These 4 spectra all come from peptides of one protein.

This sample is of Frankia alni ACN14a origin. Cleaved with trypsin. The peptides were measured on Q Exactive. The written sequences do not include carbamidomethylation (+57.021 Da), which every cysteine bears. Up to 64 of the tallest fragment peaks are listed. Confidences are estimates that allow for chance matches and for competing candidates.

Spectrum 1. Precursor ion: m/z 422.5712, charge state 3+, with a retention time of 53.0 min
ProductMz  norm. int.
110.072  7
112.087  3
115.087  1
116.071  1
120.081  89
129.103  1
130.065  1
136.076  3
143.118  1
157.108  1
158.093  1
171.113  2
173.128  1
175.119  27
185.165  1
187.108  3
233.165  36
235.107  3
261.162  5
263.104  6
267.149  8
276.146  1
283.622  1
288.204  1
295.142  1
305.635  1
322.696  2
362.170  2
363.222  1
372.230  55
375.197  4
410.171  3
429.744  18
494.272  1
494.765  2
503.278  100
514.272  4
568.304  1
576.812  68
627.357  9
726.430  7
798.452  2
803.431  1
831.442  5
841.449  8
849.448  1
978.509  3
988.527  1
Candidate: LFFDVLRAER, probability 99%
What each peak is: 175.119 [y1] | 375.197 [y3] | 322.696 [y5++] | 372.230 [y6++] | 429.744 [y7++] | 503.278 [y8++] | 576.812 [y9++] | 261.162 [b2] | 157.108 [y1-H2O] | 158.093 [y1-NH3] | 514.272 [y4-NH3] | 627.357 [y5-NH3] | 726.430 [y6-NH3] | 363.222 [y6-H2O++] | 841.449 [y7-NH3] | 988.527 [y8-NH3] | 494.272 [y8-H2O++] | 494.765 [y8-NH3++] | 568.304 [y9-NH3++] | 233.165 [a2] | 235.107 [int FD-CO] | 263.104 [int FD] | 267.149 [int FF-CO] | 295.142 [int FF] | 362.170 [int FDV] | 410.171 [int FFD] | 112.087 [R-NH3 immonium] | 120.081 [F immonium]

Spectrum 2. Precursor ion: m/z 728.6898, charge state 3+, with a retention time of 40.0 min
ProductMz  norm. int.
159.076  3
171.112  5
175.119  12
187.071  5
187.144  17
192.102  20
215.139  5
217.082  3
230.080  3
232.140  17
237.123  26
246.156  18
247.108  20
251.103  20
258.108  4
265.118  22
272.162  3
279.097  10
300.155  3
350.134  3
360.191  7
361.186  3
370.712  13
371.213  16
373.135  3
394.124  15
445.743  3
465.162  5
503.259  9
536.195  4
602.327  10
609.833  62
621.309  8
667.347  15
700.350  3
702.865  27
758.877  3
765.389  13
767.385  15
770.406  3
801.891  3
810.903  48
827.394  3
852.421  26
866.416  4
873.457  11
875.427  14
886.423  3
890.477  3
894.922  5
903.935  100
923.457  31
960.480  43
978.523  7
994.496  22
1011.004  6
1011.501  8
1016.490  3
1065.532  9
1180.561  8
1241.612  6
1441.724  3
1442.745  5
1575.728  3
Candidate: YTIGESEADGATVPIRYEGR, probability 99%
What each peak is: 175.119 [y1] | 232.140 [y2] | 361.186 [y3] | 890.477 [y7] | 445.743 [y7++] | 609.833 [y11++] | 667.347 [y12++] | 702.865 [y13++] | 767.385 [y14++] | 810.903 [y15++] | 875.427 [y16++] | 903.935 [y17++] | 960.480 [y18++] | 1011.004 [y19++] | 265.118 [b2] | 873.457 [y7-NH3] | 758.877 [y14-NH3++] | 801.891 [y15-H2O++] | 866.416 [y16-H2O++] | 894.922 [y17-H2O++] | 247.108 [b2-H2O] | 360.191 [b3-H2O] | 237.123 [a2] | 159.076 [int GE-CO] | 171.112 [int IG] | 187.071 [int GE] | 187.144 [int TI-CO] | 215.139 [int TI] | 217.082 [int ES] | 272.162 [int TIG] | 300.155 [int IGE] | 350.134 [int YEG] | 373.135 [int EADG] | 1011.501 [y19++ isotope]

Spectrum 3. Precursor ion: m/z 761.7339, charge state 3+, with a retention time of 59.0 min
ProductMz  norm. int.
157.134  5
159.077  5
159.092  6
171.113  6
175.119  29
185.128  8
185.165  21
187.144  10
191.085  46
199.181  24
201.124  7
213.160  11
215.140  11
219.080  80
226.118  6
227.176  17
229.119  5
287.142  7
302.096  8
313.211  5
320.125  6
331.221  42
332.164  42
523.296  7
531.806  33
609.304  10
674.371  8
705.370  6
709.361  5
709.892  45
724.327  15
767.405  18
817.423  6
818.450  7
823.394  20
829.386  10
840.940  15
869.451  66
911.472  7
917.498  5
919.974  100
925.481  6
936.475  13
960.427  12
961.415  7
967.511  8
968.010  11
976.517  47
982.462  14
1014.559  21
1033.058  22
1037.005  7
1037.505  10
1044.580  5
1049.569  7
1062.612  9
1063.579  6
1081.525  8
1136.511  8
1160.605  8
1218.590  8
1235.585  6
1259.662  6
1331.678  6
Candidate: SMLLTGFDAAVDQVIYLDRR, probability 99%
What each peak is: 175.119 [y1] | 331.221 [y2] | 1062.612 [y8] | 531.806 [y8++] | 674.371 [y11++] | 709.892 [y12++] | 767.405 [y13++] | 840.940 [y14++] | 869.451 [y15++] | 919.974 [y16++] | 976.517 [y17++] | 1033.058 [y18++] | 219.080 [b2] | 332.164 [b3] | 313.211 [y2-H2O] | 705.370 [y5-NH3] | 818.450 [y6-NH3] | 523.296 [y8-NH3++] | 1160.605 [y9-NH3] | 967.511 [y17-H2O++] | 968.010 [y17-NH3++] | 191.085 [a2] | 159.077 [int TG] | 171.113 [int AV] | 185.165 [int VI-CO] | 187.144 [int LT-CO] | 199.181 [int LL-CO] | 201.124 [int LD-CO] | 213.160 [int VI] | 215.140 [int LT] | 227.176 [int LL] | 229.119 [int LD] | 320.125 [int GFD]
Looks chimeric with: DKDYIVTDGEVLIVDEFTGR (3+), giving 609.304 [y5] | 724.327 [y6] | 823.394 [y7] | 936.475 [y8] | 1049.569 [y9] | 1136.511 [b10] | 1235.585 [b11]

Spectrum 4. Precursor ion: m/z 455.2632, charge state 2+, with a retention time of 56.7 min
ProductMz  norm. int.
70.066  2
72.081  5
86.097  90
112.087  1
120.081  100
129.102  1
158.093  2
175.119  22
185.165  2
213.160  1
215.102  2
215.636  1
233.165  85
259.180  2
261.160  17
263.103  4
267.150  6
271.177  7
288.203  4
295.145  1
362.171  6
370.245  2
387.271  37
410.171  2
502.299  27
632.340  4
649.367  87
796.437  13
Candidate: LFFDVLR, probability 99%
What each peak is: 175.119 [y1] | 288.203 [y2] | 387.271 [y3] | 502.299 [y4] | 649.367 [y5] | 796.437 [y6] | 261.160 [b2] | 158.093 [y1-NH3] | 271.177 [y2-NH3] | 370.245 [y3-NH3] | 632.340 [y5-NH3] | 233.165 [a2] | 185.165 [int VL-CO] | 213.160 [int VL] | 215.102 [int DV] | 263.103 [int FD] | 267.150 [int FF-CO] | 295.145 [int FF] | 362.171 [int FDV] | 410.171 [int FFD] | 72.081 [V immonium] | 86.097 [L/I immonium] | 112.087 [R-NH3 immonium] | 120.081 [F immonium]

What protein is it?
Type I restriction enzyme endonuclease subunit (FRAAL4994, Q0RFV5).

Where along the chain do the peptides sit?
YTIGESEADGATVPIRYEGR (498-517), SMLLTGFDAAVDQVIYLDRR (718-737), LFFDVLR (1016-1022), LFFDVLRAER (1016-1025).

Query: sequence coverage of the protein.
Coverage 4% (50/1121 residues).